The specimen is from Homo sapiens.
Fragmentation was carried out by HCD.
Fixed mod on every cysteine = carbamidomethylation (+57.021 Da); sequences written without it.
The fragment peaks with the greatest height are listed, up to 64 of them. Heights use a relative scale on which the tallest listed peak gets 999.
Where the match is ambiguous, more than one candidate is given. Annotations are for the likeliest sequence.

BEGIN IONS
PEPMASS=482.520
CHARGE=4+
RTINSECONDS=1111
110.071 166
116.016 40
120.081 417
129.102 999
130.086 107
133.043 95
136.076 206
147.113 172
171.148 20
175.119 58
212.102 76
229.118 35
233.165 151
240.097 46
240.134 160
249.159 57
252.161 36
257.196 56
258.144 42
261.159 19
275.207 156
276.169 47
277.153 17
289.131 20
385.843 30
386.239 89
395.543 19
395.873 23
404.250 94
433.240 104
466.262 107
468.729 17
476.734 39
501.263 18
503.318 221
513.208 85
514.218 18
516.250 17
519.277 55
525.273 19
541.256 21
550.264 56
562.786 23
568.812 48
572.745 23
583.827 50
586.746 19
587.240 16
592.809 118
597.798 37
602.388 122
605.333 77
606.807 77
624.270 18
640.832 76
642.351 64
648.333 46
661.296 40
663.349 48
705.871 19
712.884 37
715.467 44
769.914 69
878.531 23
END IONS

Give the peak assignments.
y1: 147.113
y2: 275.207
y3: 404.250
y4: 503.318
y4(2+): 252.161
y5: 602.388
y6: 715.467
y7: 878.531
y9(2+): 583.827
y11(2+): 705.871
y12(2+): 769.914
y14(3+): 605.333
b2: 261.159
b8(2+): 525.273
b9(2+): 606.807
b10(2+): 663.349
b11(2+): 712.884
y1-H2O: 129.102
y1-NH3: 130.086
y2-H2O: 257.196
y3-H2O: 386.239
b9-H2O(2+): 597.798
a2: 233.165
int VE: 229.118
int KE-H2O: 240.134
int YI-CO: 249.159
int KE: 258.144
int FK: 276.169
int YI: 277.153
int CK: 289.131
int KKED: 501.263
F immonium: 120.081
C(cam) immonium: 133.043
Y immonium: 136.076

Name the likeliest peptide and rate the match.
#1 IFKKEDCKYIVVEKK: 90%

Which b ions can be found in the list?
b2, b8, b9, b10 and b11.

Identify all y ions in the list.
y1, y2, y3, y4, y5, y6, y7, y9, y11, y12 and y14.

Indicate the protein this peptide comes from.
Beta-microseminoprotein (MSMB, P08118), residues 87 to 101.